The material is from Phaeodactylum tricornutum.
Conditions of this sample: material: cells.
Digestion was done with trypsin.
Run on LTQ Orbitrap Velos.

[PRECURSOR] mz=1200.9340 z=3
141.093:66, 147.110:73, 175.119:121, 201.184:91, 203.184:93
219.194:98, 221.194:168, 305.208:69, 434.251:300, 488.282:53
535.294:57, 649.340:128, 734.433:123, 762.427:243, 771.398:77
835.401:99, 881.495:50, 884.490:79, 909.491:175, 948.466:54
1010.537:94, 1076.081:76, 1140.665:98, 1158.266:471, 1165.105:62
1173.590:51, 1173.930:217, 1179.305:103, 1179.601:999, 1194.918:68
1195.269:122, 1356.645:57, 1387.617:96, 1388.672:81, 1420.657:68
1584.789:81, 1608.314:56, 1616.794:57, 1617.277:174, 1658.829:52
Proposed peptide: [iTRAQ8plex]-ETNIFTM[Oxidation]DDIEEYGIEK[iTRAQ8plex]IAEM[Oxidation]ALER, probability 99%
Monoisotopic mass: 3599.7836 Da
Precursor mass error: -1.0 ppm
Explained intensity: 38%
Bond coverage: 12 of 24
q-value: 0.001
Source protein: Agmatinase (PHATRDRAFT_40880, B7GCN5)
Residues whose order the peaks leave open: M7-D8, I10-K17, A19-M21, A22-E24
Fragment assignments: [(175.119, "y1"), (305.208, "tag ion"), (434.251, "b1"), (488.282, "y4"), (535.294, "b2"), (649.340, "b3"), (734.433, "a4"), (762.427, "b4"), (771.398, "y7-CH4SO"), (835.401, "y7"), (881.495, "a5"), (909.491, "b5"), (948.466, "y8"), (1010.537, "b6"), (1165.105, "y17^2+"), (1194.918, "p-H2O^3+"), (1195.269, "p-NH3^3+"), (1387.617, "b9")]